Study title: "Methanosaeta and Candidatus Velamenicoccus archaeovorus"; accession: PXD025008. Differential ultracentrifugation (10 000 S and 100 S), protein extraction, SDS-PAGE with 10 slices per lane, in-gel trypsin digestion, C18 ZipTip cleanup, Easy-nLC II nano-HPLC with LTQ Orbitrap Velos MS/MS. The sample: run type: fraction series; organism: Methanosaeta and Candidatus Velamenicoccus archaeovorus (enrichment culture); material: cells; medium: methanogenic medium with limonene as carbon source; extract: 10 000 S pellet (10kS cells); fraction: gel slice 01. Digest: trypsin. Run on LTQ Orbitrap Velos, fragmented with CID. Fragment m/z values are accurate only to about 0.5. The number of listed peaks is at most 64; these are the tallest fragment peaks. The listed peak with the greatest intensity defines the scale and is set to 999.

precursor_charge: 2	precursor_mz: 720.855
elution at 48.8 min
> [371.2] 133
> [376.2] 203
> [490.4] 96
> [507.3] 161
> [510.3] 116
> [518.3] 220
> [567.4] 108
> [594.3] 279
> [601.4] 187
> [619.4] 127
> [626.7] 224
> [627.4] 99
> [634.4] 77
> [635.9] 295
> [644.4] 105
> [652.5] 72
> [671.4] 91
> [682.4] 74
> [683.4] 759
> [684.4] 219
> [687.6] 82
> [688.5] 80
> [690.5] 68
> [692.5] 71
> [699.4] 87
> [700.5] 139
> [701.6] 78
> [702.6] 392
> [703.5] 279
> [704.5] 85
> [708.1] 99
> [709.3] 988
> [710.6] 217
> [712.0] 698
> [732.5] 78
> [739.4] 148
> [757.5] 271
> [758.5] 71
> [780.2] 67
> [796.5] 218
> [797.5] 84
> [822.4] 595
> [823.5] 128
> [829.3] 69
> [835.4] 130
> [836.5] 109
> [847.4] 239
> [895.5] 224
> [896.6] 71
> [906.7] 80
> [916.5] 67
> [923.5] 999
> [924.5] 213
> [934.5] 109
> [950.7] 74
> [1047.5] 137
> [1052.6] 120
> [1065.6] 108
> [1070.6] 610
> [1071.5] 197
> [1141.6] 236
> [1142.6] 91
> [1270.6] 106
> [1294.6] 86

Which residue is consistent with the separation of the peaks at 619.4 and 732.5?
gap=113.1; residue=leucine or isoleucine (L/I); residue mass=113.1

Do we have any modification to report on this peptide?
No reportable modification.

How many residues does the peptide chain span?
13 residues.

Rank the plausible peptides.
{"VAEAFTLDSMTQK": "secure"}

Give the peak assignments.
371.2 -> b4; 376.2 -> y3; 507.3 -> y4; 518.3 -> b5; 594.3 -> y5; 601.4 -> b6-H2O; 619.4 -> b6; 635.9 -> y11++; 671.4 -> y12++; 709.3 -> y6; 712.0 -> prec-H2O++; 732.5 -> b7; 822.4 -> y7; 823.5 -> y7 13C; 829.3 -> b8-H2O; 847.4 -> b8; 916.5 -> b9-H2O; 923.5 -> y8; 924.5 -> y8 13C; 934.5 -> b9; 1047.5 -> b10-H2O; 1065.6 -> b10; 1070.6 -> y9; 1071.5 -> y9 13C; 1141.6 -> y10; 1142.6 -> y10 13C; 1270.6 -> y11; 1294.6 -> b12

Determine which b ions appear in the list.
b4, b5, b6, b7, b8, b9, b10 and b12.

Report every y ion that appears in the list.
y3, y4, y5, y6, y7, y8, y9, y10, y11 and y12.